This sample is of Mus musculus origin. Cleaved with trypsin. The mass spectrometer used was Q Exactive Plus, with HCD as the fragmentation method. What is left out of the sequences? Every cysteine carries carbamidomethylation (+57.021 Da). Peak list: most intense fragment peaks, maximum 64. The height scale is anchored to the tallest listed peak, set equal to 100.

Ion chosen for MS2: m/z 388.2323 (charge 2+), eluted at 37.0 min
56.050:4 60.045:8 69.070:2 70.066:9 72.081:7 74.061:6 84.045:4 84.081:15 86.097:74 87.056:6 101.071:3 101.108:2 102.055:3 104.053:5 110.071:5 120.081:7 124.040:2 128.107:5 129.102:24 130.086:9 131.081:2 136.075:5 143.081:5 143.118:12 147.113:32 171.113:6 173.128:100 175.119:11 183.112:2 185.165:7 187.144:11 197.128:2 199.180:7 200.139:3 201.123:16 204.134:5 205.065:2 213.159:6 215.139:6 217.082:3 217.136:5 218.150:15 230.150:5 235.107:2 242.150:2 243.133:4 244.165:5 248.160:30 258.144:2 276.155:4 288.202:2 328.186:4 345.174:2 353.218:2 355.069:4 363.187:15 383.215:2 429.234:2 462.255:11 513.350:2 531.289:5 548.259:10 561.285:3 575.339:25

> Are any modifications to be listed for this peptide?
No, nothing to report.

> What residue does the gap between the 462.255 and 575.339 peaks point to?
The residue mass of leucine or isoleucine (L/I) is 113.084, which matches the gap of 113.084.

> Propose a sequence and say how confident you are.
SIIVDTK (confidence 0.90)

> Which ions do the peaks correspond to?
a2 (173.128), imm. L/I (86.097), y1 (147.113), y2 (248.160), y5 (575.339), y1-H2O (129.102), b2 (201.123), y3 (363.187), imm. K-NH3 (84.081), y4 (462.255), y1-NH3 (130.086), a1 (60.045), imm. V (72.081), internal-IV-CO (185.165), internal-IV (213.159), imm. T (74.061), y2-H2O (230.150), internal-IVD (328.186), internal-DT (217.082), imm. K (101.108), internal-IVDT (429.234), y3-H2O (345.174), b2-H2O (183.112)

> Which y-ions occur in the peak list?
y1, y2, y3, y4 and y5.

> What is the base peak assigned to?
The m/z 173.128 peak is a2, meaning the first 2 residues (SI), charge 1+, minus CO.

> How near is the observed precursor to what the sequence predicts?
From the calculated m/z, 388.2316, an error of +1.7 ppm follows.

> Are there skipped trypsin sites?
None.